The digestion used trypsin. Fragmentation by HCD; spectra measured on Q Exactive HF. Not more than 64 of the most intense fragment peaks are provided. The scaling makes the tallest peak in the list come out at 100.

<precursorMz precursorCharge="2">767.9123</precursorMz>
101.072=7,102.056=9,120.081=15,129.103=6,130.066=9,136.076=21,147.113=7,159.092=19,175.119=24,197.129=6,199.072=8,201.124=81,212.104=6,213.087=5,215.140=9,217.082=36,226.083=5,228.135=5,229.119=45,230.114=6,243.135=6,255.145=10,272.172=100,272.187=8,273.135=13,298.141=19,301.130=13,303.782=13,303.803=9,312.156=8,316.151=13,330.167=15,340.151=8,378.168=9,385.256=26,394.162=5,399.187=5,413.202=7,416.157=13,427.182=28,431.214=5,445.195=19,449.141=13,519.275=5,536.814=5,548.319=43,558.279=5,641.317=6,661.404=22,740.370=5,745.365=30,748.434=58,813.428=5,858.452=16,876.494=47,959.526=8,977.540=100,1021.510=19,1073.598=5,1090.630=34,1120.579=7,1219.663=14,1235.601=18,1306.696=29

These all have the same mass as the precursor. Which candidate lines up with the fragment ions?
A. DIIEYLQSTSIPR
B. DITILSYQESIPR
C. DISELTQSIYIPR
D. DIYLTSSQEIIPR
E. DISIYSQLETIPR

Candidate C: DISELTQSIYIPR. Series b and y, matched ions: 5 for A, 6 for B, 15 for C, 5 for D and 7 for E.

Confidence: very high, 99%
Fragment matches: 272.172 y2, 977.540 y8, 201.124 a2, 748.434 y6, 876.494 y7, 229.119 b2, 548.319 y4, 217.082 internal SE, 1090.630 y9, 1306.696 y11, 427.182 b4-H2O, 385.256 y3, 175.119 y1, 661.404 y5, 136.076 immonium Y, 445.195 b4, 298.141 b3-H2O, 330.167 internal ISE, 1219.663 y10, 316.151 b3, 255.145 y2-NH3, 102.056 immonium E, 215.140 internal LT, 959.526 y8-H2O, 312.156 internal ISE-H2O, 199.072 internal SE-H2O, 101.072 immonium Q, 212.104 internal TQ-H2O, 243.135 internal EL, 197.129 internal LT-H2O, 641.317 b6-H2O, 230.114 internal TQ, 558.279 b5, 431.214 internal SELT, 536.814 y9-H2O++, 1073.598 y9-NH3